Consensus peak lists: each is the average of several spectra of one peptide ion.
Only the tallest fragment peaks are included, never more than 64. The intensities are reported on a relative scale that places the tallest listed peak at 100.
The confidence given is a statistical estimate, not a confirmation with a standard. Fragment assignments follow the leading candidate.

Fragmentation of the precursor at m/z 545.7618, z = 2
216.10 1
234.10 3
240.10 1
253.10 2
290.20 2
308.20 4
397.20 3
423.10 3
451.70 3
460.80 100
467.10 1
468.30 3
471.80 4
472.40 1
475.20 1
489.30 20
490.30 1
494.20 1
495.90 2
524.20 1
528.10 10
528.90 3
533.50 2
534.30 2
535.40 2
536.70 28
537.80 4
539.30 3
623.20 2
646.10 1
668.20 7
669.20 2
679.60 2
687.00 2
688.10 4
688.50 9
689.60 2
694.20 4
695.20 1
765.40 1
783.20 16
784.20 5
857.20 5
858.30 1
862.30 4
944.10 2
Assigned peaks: y2 +SK (234.10); y3 +Y (397.20); y4 +A (468.30); y5 +A (539.30); y6 +E (668.20); y7 +D (783.20); y8^2+ +H (460.80); y9^2+ +G (489.30); b3 +LGH (308.20); b4 +D (423.10); b7 +EAA (694.20); b8 +Y (857.20); p-H2O^2+ (536.70); y6 13C (669.20); b7 13C (695.20); y7 13C (784.20); b8 13C (858.30)
Assignment: LGHDEAAYSK
Confidence: 99%
Competing matches: none close
Modified residues: none
Molecular formula: C47H71N13O17
Bonds covered: 8 of 9
Protein match: Peptidoglycan-associated lipoprotein (pal, P0A912)
Residues: 156-165
Protein's organism: Escherichia coli
Residues whose order the peaks leave open: S9-K10

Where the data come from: Sample: Escherichia coli. Fragmentation by CID. MS2 resolution: low (0.5 m/z tolerance).